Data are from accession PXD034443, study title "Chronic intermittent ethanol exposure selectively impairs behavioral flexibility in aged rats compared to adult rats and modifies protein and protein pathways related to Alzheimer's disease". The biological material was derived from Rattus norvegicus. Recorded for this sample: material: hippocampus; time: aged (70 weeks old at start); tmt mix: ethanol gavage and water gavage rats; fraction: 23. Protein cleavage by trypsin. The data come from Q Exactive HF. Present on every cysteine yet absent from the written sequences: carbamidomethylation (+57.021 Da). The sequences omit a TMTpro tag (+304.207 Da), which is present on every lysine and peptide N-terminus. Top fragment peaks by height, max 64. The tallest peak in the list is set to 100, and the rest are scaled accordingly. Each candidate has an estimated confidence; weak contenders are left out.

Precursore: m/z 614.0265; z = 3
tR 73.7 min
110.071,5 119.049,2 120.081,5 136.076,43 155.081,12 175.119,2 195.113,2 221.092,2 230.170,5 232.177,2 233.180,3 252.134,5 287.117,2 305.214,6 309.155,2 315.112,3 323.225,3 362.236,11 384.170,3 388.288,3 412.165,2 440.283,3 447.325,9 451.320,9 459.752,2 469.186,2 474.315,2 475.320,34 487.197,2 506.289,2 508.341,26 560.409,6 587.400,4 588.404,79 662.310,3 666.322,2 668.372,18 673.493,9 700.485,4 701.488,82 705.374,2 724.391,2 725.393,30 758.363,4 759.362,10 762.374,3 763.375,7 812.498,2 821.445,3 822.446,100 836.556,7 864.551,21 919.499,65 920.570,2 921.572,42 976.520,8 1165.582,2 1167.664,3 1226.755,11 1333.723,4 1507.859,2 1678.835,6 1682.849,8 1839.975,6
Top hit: GILLYGPPGCGK
ID confidence: 99%
Precursor error: +0.2 ppm
Cleavages seen: 11 of 11
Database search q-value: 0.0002
Source protein: Vesicle-fusing ATPase (Nsf, Q9QUL6)
Protein positions: 255-266
Protein's organism: Rattus norvegicus
Neutral mass: 1839.058 Da
Residues the ladder does not order: none
Matched peaks:
y1 451.32
y2 508.34
y3 668.37
y4 725.39
y5 822.45
y6 919.50
y7 976.52
b1 362.24
b2 475.32
b3 588.40
b4 701.49
b5 864.55
b6 921.57
a2 447.33
a3 560.41
a4 673.49
a5 836.56
GP internal 155.08
PP internal 195.11
YG internal 221.09
GPP internal 252.13
GPPG internal 309.16
PGC internal 315.11
PPGC internal 412.17
PPGCG internal 469.19
imm Y 136.08
tag ion 305.21